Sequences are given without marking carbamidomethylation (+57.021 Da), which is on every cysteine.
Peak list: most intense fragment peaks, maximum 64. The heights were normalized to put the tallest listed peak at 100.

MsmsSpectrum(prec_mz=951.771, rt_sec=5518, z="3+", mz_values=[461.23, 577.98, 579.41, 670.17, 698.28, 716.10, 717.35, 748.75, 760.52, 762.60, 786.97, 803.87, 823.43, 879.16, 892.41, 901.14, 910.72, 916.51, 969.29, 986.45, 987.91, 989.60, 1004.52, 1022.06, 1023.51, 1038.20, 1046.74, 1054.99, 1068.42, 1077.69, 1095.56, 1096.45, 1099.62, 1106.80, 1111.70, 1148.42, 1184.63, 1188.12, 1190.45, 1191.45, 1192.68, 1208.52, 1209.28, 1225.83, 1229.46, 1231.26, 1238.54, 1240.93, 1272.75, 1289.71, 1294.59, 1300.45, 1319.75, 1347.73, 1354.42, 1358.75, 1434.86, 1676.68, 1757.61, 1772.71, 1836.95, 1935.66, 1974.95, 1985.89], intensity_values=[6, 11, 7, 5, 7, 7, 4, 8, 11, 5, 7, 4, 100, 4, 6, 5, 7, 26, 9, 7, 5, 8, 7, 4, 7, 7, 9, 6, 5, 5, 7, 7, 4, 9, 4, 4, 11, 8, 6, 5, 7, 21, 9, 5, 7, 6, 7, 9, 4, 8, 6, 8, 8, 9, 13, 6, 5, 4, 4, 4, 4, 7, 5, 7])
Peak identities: 823.43 = y15^2; 916.51 = y17^2; 1208.52 = b10; 1354.42 = b24^2; 1184.63 = b21^2; 1240.93 = b22^2; 1188.12 = y21^2; 1319.75 = y12; 989.60 = y8; 1038.20 = y19^2; 1238.54 = y22^2; 1004.52 = b8-H2O; 1054.99 = b19^2; 461.23 = b4-H2O; 717.35 = y13^2
Proposed peptide: LTYTNWNEGEPN[Deamidated]NAGSDEDCVLLLK
Conf.: toss-up, 45%
Runners-up: LTYTNWNEGEPNN[Deamidated]AGSDEDCVLLLK [toss-up, 40%]
The fragments leave the site open.
Protein match: Mannose-binding protein C (MBL2, P11226)
Protein's organism: Homo sapiens
Neutral mass: 2852.291 Da

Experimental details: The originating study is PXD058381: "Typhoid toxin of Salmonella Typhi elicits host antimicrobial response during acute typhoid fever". Sample organism: Homo sapiens. Recorded for this sample: material: blood plasma, immunodepleted of 14 abundant proteins. Proteolysis was carried out with trypsin. Run on LTQ Orbitrap Elite, fragmented with CID. MS2 resolution: low (0.5 m/z tolerance).